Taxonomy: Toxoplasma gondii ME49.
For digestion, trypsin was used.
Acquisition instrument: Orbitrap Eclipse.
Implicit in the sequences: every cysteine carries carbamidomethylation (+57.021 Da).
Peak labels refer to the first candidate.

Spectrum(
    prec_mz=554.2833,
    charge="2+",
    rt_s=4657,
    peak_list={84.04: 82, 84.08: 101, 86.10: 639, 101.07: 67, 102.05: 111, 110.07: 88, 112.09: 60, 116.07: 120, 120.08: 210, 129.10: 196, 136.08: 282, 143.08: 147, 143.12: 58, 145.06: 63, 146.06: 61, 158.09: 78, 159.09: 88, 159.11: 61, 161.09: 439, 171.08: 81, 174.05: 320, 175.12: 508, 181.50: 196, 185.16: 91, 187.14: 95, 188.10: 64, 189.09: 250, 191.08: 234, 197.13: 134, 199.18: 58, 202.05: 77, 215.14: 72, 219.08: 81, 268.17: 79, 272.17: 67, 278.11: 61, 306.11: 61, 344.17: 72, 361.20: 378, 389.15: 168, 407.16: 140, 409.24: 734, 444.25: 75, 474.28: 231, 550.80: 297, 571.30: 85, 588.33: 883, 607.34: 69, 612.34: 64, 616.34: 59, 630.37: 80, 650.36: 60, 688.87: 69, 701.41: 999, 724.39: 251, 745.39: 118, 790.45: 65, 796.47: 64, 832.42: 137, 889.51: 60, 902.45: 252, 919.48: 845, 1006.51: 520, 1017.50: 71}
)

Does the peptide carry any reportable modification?
Yes, this peptide has dioxidation on W3.

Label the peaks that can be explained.
imm(L/I) 86.10
imm(R-NH3) 112.09
y(1)-NH3 158.09
imm(W) 159.09
a(2) 161.09
b(2)-H2O 171.08
y(1) 175.12
b(2) 189.09
int SW(+31.99)-CO 278.11
int SW(+31.99) 306.11
y(2)-NH3 344.17
y(2) 361.20
b(3)-H2O 389.15
b(3) 407.16
y(3) 474.28
y(4)-NH3 571.30
y(4) 588.33
y(5) 701.41
y(6)-NH3 902.45
y(6) 919.48
y(7) 1006.51

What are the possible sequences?
TSW(+31.99)LNLWR, probability 90%

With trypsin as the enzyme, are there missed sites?
No site was missed.

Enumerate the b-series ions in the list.
b2 and b3.

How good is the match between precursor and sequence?
m/z calculated: 554.2827. Resulting error: +1.0 ppm.